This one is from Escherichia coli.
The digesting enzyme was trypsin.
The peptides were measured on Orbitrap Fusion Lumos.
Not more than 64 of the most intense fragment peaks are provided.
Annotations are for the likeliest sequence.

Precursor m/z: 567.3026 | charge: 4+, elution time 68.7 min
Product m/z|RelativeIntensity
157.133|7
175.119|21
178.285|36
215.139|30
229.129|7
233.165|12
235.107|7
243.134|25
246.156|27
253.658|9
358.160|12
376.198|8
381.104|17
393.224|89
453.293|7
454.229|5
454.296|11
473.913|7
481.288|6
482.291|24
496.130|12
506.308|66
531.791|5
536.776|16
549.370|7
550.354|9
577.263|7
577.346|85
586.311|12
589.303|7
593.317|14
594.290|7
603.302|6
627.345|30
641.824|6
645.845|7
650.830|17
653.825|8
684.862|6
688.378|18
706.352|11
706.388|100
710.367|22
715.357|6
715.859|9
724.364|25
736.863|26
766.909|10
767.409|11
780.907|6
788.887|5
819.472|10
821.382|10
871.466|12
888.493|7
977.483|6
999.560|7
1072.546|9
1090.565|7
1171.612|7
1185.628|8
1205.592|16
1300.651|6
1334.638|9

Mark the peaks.
y1 175.119
a2 215.139
y2-NH3 229.129
b2 243.134
y2 246.156
y4++ 253.658
b3 358.160
y3-NH3 376.198
y3 393.224
y4 506.308
y5 577.346
b10++ 593.317
b5 627.345
b11-H2O++ 641.824
b11++ 650.830
y6-H2O 688.378
y6 706.388
b12-H2O++ 715.357
b12-H2O++ iso1 715.859
b12++ 724.364
b13++ 780.907
y7 819.472
b7 871.466
b8 999.560
b10 1185.628
b11 1300.651

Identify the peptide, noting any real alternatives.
{"IEDLRPFKADDFIEALFAR": "very strong"}